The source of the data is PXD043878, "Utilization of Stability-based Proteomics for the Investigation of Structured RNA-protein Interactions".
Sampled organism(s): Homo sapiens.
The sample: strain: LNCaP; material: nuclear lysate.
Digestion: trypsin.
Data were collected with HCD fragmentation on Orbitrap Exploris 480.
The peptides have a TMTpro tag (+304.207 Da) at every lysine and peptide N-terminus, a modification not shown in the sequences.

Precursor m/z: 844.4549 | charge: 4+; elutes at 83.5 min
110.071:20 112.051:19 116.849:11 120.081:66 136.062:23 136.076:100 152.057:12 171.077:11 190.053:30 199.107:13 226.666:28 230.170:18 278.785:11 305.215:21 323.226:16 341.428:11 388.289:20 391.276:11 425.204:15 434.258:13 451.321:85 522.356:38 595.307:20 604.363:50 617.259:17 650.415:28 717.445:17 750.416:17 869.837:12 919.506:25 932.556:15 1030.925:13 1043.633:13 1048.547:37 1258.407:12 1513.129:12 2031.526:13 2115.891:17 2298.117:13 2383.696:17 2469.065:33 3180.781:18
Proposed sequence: EGILSDEIYCPPETAVLLGSYAVQAK
Confidence: 90%
Alternatives: none
PTMs: only the fixed ones
Intensity explained: 45%
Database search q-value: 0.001
From protein: Ezrin (EZR, P15311)
Species: Homo sapiens
Neutral mass: 3373.790 Da
Peak labels: 451.32 -> y_1; 522.36 -> y_2; 650.42 -> y_3; 434.26 -> b_1; 604.36 -> b_3; 717.45 -> b_4; 919.51 -> b_6; 1048.55 -> b_7; 425.20 -> PPET internal; 595.31 -> PPETAV internal; 136.08 -> imm(Y); 305.22 -> cleaved tag